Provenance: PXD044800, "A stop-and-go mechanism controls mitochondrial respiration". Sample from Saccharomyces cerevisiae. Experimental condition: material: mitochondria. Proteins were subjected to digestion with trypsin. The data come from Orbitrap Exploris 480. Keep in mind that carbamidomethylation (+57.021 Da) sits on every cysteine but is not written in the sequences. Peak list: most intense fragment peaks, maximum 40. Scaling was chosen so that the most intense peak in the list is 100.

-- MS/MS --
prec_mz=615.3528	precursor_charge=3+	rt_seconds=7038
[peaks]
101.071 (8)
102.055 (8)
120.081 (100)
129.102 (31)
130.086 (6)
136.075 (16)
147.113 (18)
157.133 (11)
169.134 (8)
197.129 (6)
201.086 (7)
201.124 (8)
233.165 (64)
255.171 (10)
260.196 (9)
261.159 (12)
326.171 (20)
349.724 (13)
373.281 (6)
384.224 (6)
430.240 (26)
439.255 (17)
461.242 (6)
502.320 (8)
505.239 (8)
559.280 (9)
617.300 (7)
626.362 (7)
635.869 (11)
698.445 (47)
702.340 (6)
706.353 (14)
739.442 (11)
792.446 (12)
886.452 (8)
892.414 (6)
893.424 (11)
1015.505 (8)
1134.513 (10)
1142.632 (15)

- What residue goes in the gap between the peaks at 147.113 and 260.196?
  Spacing 113.083 -> leucine or isoleucine (L/I), residue mass 113.084.

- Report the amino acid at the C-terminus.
  Lysine, K.

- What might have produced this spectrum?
  FIEAIKDESLPVEIIK, 99%

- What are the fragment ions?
  102.055  immonium E
120.081  immonium F
129.102  y1-H2O
130.086  y1-NH3
147.113  y1
169.134  PV-CO internal
197.129  PV internal
201.086  EA internal
201.124  SL internal
233.165  a2
260.196  y2
261.159  b2
326.171  PVE internal
349.724  y6²⁺
373.281  y3
439.255  LPVE internal
461.242  b4
502.320  y4
635.869  y11²⁺
698.445  y6
792.446  y14²⁺
1015.505  b9-H2O
1142.632  y10

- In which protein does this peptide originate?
  Carnitine O-acetyltransferase, mitochondrial (CAT2, P32796), residues 190 to 205.